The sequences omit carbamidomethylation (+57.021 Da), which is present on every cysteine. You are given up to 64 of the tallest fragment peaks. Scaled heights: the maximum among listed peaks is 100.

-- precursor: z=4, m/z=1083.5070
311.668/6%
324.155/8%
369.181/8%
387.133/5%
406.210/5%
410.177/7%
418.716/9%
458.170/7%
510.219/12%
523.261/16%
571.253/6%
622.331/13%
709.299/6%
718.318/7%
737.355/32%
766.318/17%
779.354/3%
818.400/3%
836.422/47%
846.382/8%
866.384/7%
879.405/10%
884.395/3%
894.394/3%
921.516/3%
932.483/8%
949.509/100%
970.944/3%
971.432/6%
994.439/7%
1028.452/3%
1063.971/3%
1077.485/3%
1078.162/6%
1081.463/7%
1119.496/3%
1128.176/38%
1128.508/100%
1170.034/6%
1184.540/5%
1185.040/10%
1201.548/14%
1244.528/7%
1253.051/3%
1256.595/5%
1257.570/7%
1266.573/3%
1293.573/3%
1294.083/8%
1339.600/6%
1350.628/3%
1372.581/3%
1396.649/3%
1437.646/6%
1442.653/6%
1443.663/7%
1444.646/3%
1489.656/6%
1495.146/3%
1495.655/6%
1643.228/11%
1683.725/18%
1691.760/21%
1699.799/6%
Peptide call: HSNALVDVLPPEADSSISMLQADEKPDVQYSDIGGMDMQK (0.99)
Modified residues: none; Molecular formula: C183H292N48O67S3; Monoisotopic mass: 4330.0080 Da; Share of listed intensity explained: 78%; Cleavages seen: 21 of 39; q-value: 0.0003; Neutral mass: 4329.999 Da; Residues the ladder does not order: H1-A4, P11-I17, S18-M19, L20-Q21, E24-K25, P26-V28, G35-D37, M38-K40
Fragment matches:
ion	m/z
y3	406.210
y6	709.299
y7	766.318
y8	879.405
y9	994.439
y10	1081.463
y11	1244.528
y12	1372.581
y15	1683.725
y17²⁺	970.944
y18²⁺	1028.452
y19²⁺	1063.971
y21²⁺	1184.540
y23²⁺	1293.573
y30²⁺	1643.228
y31²⁺	1691.760
y31³⁺	1128.176
b4	410.177
b5	523.261
b6	622.331
b6²⁺	311.668
b7	737.355
b7²⁺	369.181
b8	836.422
b8²⁺	418.716
b9	949.509
y20-NH3²⁺	1119.496
b9-NH3	932.483
a9	921.516
internal PPE	324.155
internal PPEAD	510.219
y31³⁺ 13C	1128.508
y21²⁺ 13C	1185.040
y23²⁺ 13C	1294.083

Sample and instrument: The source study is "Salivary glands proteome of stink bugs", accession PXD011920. Conditions of this sample: material: salivary glands (mature females); extract: soluble protein, trypsin digest. Proteins were digested with trypsin. The peptides were measured on Q Exactive Plus.